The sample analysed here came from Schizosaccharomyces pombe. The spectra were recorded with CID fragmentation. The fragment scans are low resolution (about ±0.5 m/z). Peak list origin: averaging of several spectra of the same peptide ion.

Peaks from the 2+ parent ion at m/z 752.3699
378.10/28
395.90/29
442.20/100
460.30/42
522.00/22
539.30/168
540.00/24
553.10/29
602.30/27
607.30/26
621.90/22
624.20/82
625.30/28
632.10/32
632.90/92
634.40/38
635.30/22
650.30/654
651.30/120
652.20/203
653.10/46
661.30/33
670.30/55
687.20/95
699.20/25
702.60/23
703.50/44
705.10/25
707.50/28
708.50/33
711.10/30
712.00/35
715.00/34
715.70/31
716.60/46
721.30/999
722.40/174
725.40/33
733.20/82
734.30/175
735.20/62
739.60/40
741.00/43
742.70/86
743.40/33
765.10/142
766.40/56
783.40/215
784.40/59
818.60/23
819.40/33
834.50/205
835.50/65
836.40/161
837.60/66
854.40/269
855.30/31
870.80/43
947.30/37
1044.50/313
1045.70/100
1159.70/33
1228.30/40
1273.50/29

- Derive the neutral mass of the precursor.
  1502.725 Da [(m/z − 1.00728) × 2].

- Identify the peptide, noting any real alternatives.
  ETNDPLLAPNYEK 0.99

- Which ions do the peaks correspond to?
  442.20: b4-H2O; 460.30: b4; 539.30: b5-H2O; 553.10: y4; 650.30: y5; 651.30: y5 M+1; 652.20: b6-H2O; 653.10: b6-H2O M+1; 670.30: b6; 721.30: y6; 722.40: y6 M+1; 743.40: parent-H2O++; 766.40: b7-NH3; 783.40: b7; 784.40: b7 M+1; 834.50: y7; 835.50: y7 M+1; 836.40: b8-H2O; 837.60: b8-H2O M+1; 854.40: b8; 855.30: b8 M+1; 1044.50: y9; 1045.70: y9 M+1; 1159.70: y10

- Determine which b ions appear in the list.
  b4, b6, b7 and b8.

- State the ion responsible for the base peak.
  m/z 721.30 is identified as y6, representing the last 6 residues (APNYEK), charge 1+.

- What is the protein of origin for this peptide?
  U3 small nucleolar RNA-associated protein 16 (utp16, O94259), residues 288 to 300.

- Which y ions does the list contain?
  y4, y5, y6, y7, y9 and y10.